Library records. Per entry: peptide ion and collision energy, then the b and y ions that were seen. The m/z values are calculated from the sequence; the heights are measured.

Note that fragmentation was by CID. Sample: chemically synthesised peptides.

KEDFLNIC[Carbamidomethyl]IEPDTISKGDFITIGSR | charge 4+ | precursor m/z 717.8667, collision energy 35
216.63 <1> y4^2
258.14 <1> b2
262.15 <1> y2
267.16 <1> y5^2
317.17 <1> b5^2
319.17 <6> y3
323.70 <1> y6^2
365.20 <1> y10^3
373.17 <1> b3
374.19 <1> b6^2
394.22 <1> y11^3
397.23 <1> y7^2
430.73 <3> b7^2
432.26 <5> y4
465.59 <2> y13^3
483.26 <1> y9^2
503.94 <1> y14^3
510.74 <5> b8^2
520.24 <3> b4
533.30 <15> y5
536.29 <1> y15^3
547.30 <1> y10^2
567.29 <5> b9^2
579.30 <3> y16^3
590.82 <3> y11^2
616.99 <3> y17^3
631.81 <26> b10^2
633.32 <12> b5
635.32 <2> b16^3
646.39 <3> y6
647.36 <4> y12^2
654.33 <1> b17^3
670.34 <13> y18^3
680.33 <6> b11^2
697.89 <5> y13^2
737.85 <1> b12^2
747.37 <10> b6
755.40 <2> y14^2
779.39 <7> b20^3
783.74 <3> y21^3
788.37 <1> b13^2
793.46 <2> y7
803.93 <100> y15^2
813.07 <6> b21^3
832.76 <1> y22^3
844.91 <8> b14^2
850.76 <3> b22^3
860.45 <11> b7
868.45 <32> y16^2
869.77 <12> b23^3
888.43 <1> b15^2
908.48 <1> y8
924.99 <29> y17^2
952.48 <1> b16^2
965.51 <1> y9
980.99 <1> b17^2
1005.00 <22> y18^2
1020.48 <4> b8
1038.50 <4> b18^2
1061.55 <1> y19^2
1093.60 <1> y10
1112.04 <11> b19^2
1118.57 <1> y20^2
1133.57 <4> b9
1168.58 <1> b20^2
1180.63 <1> y11
1219.10 <2> b21^2
1248.64 <1> y22^2
1262.61 <6> b10
1275.64 <1> b22^2
1293.72 <1> y12
1304.15 <1> b23^2
1347.67 <1> b24^2
1359.66 <1> b11
1474.69 <1> b12

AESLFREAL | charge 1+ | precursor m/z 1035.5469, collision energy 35
288.12 <1> b3
332.18 <1> y3
401.20 <2> b4
488.28 <3> y4
548.27 <2> b5
635.35 <3> y5
704.37 <20> b6
748.44 <4> y6
833.42 <15> b7
835.47 <100> y7
904.45 <11> b8
964.51 <1> y8

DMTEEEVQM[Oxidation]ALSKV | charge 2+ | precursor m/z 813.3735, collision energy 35
246.18 <5> y2
247.07 <1> b2
333.21 <24> y3
348.12 <3> b3
446.25 <12> y8^2
446.30 <12> y4
477.16 <4> b4
517.33 <12> y5
575.29 <1> y10^2
606.21 <10> b5
664.37 <17> y6
690.34 <12> y12^2
735.25 <20> b6
754.83 <81> b13^2
755.86 <9> y13^2
792.43 <25> y7
834.32 <28> b7
891.50 <10> y8
962.38 <15> b8
1020.54 <11> y9
1109.41 <15> b9
1149.58 <13> y10
1180.45 <29> b10
1278.62 <4> y11
1293.53 <100> b11
1379.67 <4> y12
1380.57 <57> b12
1508.66 <1> b13
1510.71 <1> y13

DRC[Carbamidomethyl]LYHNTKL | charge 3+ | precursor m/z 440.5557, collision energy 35
132.10 <7> y1
181.13 <2> y3^2
238.15 <1> y4^2
260.20 <7> y2
272.14 <3> b2
273.13 <2> b4^2
306.68 <5> y5^2
354.66 <6> b5^2
361.24 <32> y3
388.21 <10> y6^2
423.19 <60> b6^2
432.17 <100> b3
475.29 <6> y4
480.21 <12> b7^2
524.77 <3> y8^2
530.74 <12> b8^2
545.25 <18> b4
594.78 <54> b9^2
602.82 <24> y9^2
612.35 <6> y5
708.31 <8> b5
775.41 <1> y6
845.37 <2> b6
959.42 <1> b7
1060.46 <1> b8

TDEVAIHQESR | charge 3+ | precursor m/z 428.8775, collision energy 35
175.12 <1> y1
217.08 <15> b2
260.13 <1> y4^2
262.15 <2> y2
328.66 <5> y5^2
346.12 <5> b3
383.69 <1> b7^2
385.20 <6> y6^2
391.19 <1> y3
420.72 <30> y7^2
445.19 <2> b4
447.72 <1> b8^2
470.25 <27> y8^2
512.24 <1> b9^2
516.23 <1> b5
519.25 <2> y4
534.78 <100> y9^2
555.76 <1> b10^2
592.29 <11> y10^2
629.31 <1> b6
656.31 <2> y5
766.37 <1> b7
769.40 <1> y6
840.43 <1> y7
894.43 <1> b8

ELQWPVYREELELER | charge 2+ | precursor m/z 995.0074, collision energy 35
304.16 <2> y2
371.19 <5> b3
417.25 <17> y3
536.78 <1> b8^2
537.28 <1> y8^2
546.29 <3> y4
557.27 <3> b4
601.30 <1> b9^2
618.81 <2> y9^2
654.32 <1> b5
659.37 <26> y5
665.82 <1> b10^2
668.35 <1> y10^2
716.88 <14> y11^2
722.37 <2> b11^2
753.39 <2> b6
786.89 <1> b12^2
788.41 <14> y6
809.91 <17> y12^2
843.43 <1> b13^2
873.94 <5> y13^2
907.95 <3> b14^2
916.46 <3> b7
917.46 <12> y7
930.49 <100> y14^2
1072.56 <6> b8
1073.56 <5> y8
1201.60 <12> b9
1236.62 <2> y9
1330.64 <24> b10
1335.69 <1> y10
1432.74 <4> y11
1443.73 <7> b11
1572.77 <24> b12
1618.82 <1> y12
1685.85 <5> b13
1746.88 <1> y13
1814.90 <26> b14
1859.96 <1> y14

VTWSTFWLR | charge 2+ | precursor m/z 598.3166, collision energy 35
175.12 <4> y1
201.12 <17> b2
288.20 <14> y2
311.18 <1> y4^2
387.20 <3> b3
405.22 <1> y6^2
474.23 <37> b4
474.28 <37> y3
498.26 <98> y7^2
548.78 <20> y8^2
575.28 <7> b5
621.35 <35> y4
722.35 <42> b6
722.40 <42> y5
809.43 <51> y6
908.43 <6> b7
995.51 <100> y7
1021.51 <8> b8
1096.56 <3> y8

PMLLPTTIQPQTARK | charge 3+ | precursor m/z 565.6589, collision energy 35
229.10 <10> b2
238.15 <1> y4^2
302.18 <1> y5^2
303.21 <1> y2
342.18 <17> b3
350.71 <7> y6^2
374.25 <1> y3
414.74 <2> y7^2
455.27 <13> b4
471.28 <1> y8^2
475.30 <2> y4
521.80 <1> y9^2
552.32 <1> b5
572.33 <1> y10^2
603.36 <2> y5
620.85 <100> y11^2
653.37 <1> b6
677.40 <29> y12^2
700.41 <21> y6
733.94 <93> y13^2
754.42 <6> b7
774.93 <1> b14^2
799.46 <18> y14^2
828.47 <4> y7
867.50 <1> b8
941.55 <1> y8
995.56 <2> b9
1042.60 <1> y9
1092.61 <1> b10
1143.65 <1> y10
1220.67 <1> b11
1240.70 <1> y11
1321.72 <1> b12

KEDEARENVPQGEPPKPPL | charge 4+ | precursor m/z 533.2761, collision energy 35
187.09 <5> b3^2
229.15 <1> y2
243.79 <1> b6^3
258.14 <1> b2
276.18 <1> y5^2
324.71 <83> y6^2
324.82 <83> b8^3
326.21 <9> y3
357.84 <1> b9^3
365.18 <1> b6^2
373.17 <1> b3
389.23 <1> y7^2
390.19 <1> b10^3
417.74 <1> y8^2
432.88 <7> b11^3
451.88 <15> b12^3
454.30 <1> y4
481.77 <1> y9^2
486.72 <2> b8^2
494.90 <77> b13^3
502.21 <1> b4
527.25 <2> b14^3
530.30 <1> y10^2
551.36 <10> y5
573.25 <1> b5
584.78 <3> b10^2
586.64 <1> y16^3
602.30 <2> b16^3
624.99 <1> y17^3
634.65 <3> b17^3
636.85 <1> y12^2
648.41 <100> y6
648.81 <100> b11^2
667.00 <4> b18^3
668.00 <5> y18^3
677.32 <24> b12^2
701.37 <1> y13^2
729.35 <1> b6
741.84 <99> b13^2
777.45 <1> y7
779.42 <1> y14^2
790.37 <1> b14^2
834.47 <3> y8
838.90 <1> b15^2
858.40 <1> b7
879.46 <1> y16^2
951.47 <1> b17^2
972.44 <1> b8
1071.51 <1> b9
1168.56 <1> b10

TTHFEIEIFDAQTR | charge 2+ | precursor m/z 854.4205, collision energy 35
276.17 <2> y2
340.16 <7> b3
404.23 <4> y3
475.26 <33> y4
486.25 <1> b8^2
487.23 <9> b4
490.25 <1> y8^2
590.29 <21> y5
611.31 <1> y10^2
616.27 <21> b5
617.29 <3> b10^2
684.84 <1> y11^2
729.36 <27> b6
737.36 <45> y6
753.37 <100> y12^2
803.90 <5> y13^2
850.44 <1> y7
858.40 <5> b7
971.48 <31> b8
979.48 <58> y8
1092.57 <36> y9
1118.55 <17> b9
1221.61 <44> y10
1233.58 <18> b10
1304.62 <5> b11
1368.68 <39> y11
1432.67 <4> b12
1505.74 <1> y12
1533.72 <2> b13
1606.79 <1> y13